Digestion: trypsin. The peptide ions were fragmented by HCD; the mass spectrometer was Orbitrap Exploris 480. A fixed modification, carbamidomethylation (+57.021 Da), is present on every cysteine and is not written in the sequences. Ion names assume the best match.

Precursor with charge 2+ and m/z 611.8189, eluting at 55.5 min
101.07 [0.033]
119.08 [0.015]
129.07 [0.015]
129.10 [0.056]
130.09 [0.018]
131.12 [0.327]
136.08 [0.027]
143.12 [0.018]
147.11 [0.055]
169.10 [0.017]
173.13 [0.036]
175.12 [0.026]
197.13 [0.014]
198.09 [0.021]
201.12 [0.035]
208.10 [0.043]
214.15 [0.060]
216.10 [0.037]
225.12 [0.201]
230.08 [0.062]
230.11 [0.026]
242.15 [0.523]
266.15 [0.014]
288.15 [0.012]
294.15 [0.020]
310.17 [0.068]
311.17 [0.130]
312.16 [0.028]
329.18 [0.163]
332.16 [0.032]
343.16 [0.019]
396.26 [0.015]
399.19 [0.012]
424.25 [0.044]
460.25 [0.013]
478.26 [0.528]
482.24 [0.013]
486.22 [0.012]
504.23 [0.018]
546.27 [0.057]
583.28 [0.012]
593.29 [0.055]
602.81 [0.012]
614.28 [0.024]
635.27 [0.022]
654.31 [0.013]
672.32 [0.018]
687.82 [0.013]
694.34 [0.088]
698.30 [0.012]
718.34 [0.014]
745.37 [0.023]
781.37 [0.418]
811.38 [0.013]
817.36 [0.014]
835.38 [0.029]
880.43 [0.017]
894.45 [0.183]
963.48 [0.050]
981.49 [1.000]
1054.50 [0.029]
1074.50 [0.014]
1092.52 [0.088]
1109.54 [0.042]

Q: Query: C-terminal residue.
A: Residue: lysine (K).

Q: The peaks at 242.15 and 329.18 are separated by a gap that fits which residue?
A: Gap 87.03: serine (S), residue mass 87.03.

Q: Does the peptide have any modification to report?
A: No modification to report.

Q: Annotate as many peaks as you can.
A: 147.11 y1+ +K | 310.17 y2+ +Y | 478.26 y4+ +PA | 593.29 y5+ +D | 694.34 y6+ +T | 781.37 y7+ +S | 894.45 y8+ +I | 981.49 y9+ +S | 1109.54 y10+ +Q | 242.15 b2+ +IQ | 329.18 b3+ +S | 745.37 b7+ | 129.10 y1-H2O+ | 130.09 y1-NH3+ | 963.48 y9-H2O+ | 482.24 y9-H2O++ | 1092.52 y10-NH3+ | 546.27 y10-H2O++ | 225.12 b2-NH3+ | 311.17 b3-H2O+ | 312.16 b3-NH3+ | 424.25 b4-H2O+ | 214.15 a2+ | 169.10 int(PA) | 173.13 int(SI-CO) | 198.09 int(QS-H2O) | 201.12 int(SI) | 216.10 int(QS) | 288.15 int(SIS) | 332.16 int(PAY) | 101.07 Q immonium | 136.08 Y immonium

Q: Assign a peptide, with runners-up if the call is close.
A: IQSISTDPAYK
Confidence: confident, 99%

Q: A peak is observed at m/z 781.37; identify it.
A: The ion y7+ gives the peak at m/z 781.37; it corresponds to the last 7 residues (STDPAYK), charge 1+.

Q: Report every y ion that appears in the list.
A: y1, y2, y4, y5, y6, y7, y8, y9 and y10.

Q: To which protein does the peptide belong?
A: Peptidase (RL0157, Q1MN06, Rhizobium johnstonii), residues 51 to 61 (other genes whose proteins hold it: 17).